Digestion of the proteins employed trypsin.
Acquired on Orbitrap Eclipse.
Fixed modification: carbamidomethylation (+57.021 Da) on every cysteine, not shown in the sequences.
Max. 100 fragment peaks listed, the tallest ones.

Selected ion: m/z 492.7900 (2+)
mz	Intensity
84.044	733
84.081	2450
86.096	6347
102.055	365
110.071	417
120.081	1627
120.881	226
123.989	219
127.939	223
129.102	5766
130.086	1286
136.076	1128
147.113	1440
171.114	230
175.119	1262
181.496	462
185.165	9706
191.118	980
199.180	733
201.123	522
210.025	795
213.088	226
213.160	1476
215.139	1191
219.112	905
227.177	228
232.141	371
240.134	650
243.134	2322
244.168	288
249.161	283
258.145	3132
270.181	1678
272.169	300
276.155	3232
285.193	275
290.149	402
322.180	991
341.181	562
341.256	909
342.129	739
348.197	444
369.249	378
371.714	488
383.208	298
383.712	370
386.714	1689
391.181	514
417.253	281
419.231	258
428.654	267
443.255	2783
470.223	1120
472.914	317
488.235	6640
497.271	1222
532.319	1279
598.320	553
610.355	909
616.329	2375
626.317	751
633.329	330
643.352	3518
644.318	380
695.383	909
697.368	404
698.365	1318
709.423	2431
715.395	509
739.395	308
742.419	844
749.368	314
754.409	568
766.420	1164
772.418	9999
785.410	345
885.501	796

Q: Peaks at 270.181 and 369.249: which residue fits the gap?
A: The difference is 99.068, which corresponds to valine (V), residue mass 99.068.

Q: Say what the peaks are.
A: y1+ +K 147.113, y2+ +E 276.155, y3+ +D 391.181, y4+ +P 488.235, y5+ +K 616.329, y6+ +V 715.395, y7+ +G 772.418, y7++ 386.714, y8+ +I 885.501, y8++ 443.255, b2+ +VI 213.160, b3+ +G 270.181, b4+ +V 369.249, b7+ +KPD 709.423, y1-H2O+ 129.102, y1-NH3+ 130.086, y2-H2O+ 258.145, y4-H2O+ 470.223, y5-H2O+ 598.320, y6-NH3+ 698.365, y7-H2O+ 754.409, a2+ 185.165, a4+ 341.256, IG internal 171.114, PD internal 213.088, GVK internal 285.193, KPD internal 341.181, PDE internal 342.129, E-H2O immonium 84.044, K-NH3 immonium 84.081, L/I immonium 86.096, E immonium 102.055

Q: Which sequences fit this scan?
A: VIGVKPDEK (secure, 99%)
Probably mixed in: FAAYGATKR/2 at m/z 492.77, with y1+ 175.119, b2+ 219.112, b3+ 290.149, y5+ 532.319, y6+ 695.383, y7+ 766.420